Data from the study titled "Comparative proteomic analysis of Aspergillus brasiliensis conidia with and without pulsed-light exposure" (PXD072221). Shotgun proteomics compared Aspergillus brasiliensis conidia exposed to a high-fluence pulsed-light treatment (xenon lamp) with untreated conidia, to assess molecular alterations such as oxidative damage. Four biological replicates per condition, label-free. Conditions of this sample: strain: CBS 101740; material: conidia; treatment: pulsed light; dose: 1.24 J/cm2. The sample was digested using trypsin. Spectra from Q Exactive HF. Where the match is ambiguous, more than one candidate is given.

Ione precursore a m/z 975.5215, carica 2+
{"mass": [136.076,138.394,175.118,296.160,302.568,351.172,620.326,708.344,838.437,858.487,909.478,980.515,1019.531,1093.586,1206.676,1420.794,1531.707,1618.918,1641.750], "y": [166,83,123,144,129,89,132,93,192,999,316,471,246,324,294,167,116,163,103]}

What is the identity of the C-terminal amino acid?
Arginine, R.

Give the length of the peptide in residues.
Length: 19 residues.

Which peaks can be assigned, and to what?
175.118 (y1); 620.326 (y6); 838.437 (y8); 909.478 (y9); 980.515 (y10); 1093.586 (y11); 1206.676 (y12); 1420.794 (y14); 1618.918 (y16); 858.487 (y17++); 296.160 (internal PPT)

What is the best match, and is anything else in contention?
M[Oxidation]SPPTTLLLAAFAGSSITR
Assignment confidence: firm